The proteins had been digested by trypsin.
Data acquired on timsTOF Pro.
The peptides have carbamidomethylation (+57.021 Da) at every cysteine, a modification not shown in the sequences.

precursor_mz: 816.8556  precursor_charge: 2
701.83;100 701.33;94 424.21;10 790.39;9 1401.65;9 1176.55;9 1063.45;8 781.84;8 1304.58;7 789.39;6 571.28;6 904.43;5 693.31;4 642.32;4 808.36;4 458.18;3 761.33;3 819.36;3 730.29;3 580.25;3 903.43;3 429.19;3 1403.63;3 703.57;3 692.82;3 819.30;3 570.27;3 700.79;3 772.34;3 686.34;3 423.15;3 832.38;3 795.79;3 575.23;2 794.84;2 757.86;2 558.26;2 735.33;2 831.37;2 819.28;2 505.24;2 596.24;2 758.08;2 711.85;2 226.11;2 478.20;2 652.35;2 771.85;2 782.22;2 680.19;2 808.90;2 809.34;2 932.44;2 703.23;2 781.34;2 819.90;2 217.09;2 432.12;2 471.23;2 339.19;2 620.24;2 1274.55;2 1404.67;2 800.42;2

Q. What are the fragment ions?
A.
y4 424.21
b6 570.27
y5 571.28
y10-NH3++ 580.25
y6 642.32
y13-NH3++ 692.82
y13-NH3++ isotope 693.31
y13++ 701.33
y13++ isotope 701.83
b7 730.29
y14++ 781.34
y7 789.39
parent-NH3++ 808.36
y8 903.43
y9 1063.45
y10 1176.55
y12 1304.58
y13 1401.65

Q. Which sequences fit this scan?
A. ACPGALCNFAFYGGK
Confidence: 0.99

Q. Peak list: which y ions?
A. y4, y5, y6, y7, y8, y9, y10, y12, y13 and y14.

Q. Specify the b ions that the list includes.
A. b6 and b7.

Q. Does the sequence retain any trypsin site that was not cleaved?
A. It has none.